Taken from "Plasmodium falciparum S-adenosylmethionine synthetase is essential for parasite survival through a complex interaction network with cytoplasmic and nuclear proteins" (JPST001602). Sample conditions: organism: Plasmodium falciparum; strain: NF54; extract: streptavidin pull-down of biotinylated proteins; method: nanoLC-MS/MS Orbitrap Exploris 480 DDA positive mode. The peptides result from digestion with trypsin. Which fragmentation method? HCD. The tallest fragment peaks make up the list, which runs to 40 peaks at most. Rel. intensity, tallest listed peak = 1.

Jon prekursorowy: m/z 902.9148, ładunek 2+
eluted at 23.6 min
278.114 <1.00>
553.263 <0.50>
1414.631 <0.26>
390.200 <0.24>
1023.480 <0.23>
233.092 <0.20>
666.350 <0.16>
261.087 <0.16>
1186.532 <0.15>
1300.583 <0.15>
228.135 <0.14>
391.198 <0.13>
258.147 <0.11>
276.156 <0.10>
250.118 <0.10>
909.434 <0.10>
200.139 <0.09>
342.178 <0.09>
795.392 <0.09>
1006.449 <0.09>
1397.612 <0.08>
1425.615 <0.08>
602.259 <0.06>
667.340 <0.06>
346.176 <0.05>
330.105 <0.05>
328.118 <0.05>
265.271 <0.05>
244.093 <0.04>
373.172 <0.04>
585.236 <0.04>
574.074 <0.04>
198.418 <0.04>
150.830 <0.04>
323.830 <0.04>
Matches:
* YNINNYNNEIYNEK, 99%
Calculated mass: 1803.8064 Da; Matched intensity: 85%; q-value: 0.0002; Measured neutral mass: 1803.815 Da; Order taken from the database: Y1-N2, E13-K14
Fragment assignments:
278.114 <1.00> [b2]
553.263 <0.50> [y4]
1414.631 <0.26> [y11]
390.200 <0.24> [y3]
1023.480 <0.23> [y8]
233.092 <0.20> [?]
666.350 <0.16> [y5]
261.087 <0.16> [b2-NH3]
1186.532 <0.15> [y9]
1300.583 <0.15> [y10]
228.135 <0.14> [int NI]
391.198 <0.13> [b3]
258.147 <0.11> [y2-H2O]
276.156 <0.10> [y2]
250.118 <0.10> [a2]
909.434 <0.10> [y7]
200.139 <0.09> [int NI-CO]
342.178 <0.09> [int NIN]
795.392 <0.09> [y6]
1006.449 <0.09> [y8-NH3]
1397.612 <0.08> [b11-H2O]
1425.615 <0.08> [?]
602.259 <0.06> [b5-NH3]
667.340 <0.06> [?]
346.176 <0.05> [?]
330.105 <0.05> [?]
328.118 <0.05> [?]
265.271 <0.05> [?]
244.093 <0.04> [int NE]
373.172 <0.04> [y3-NH3]
585.236 <0.04> [?]
574.074 <0.04> [?]
198.418 <0.04> [?]
150.830 <0.04> [?]
323.830 <0.04> [?]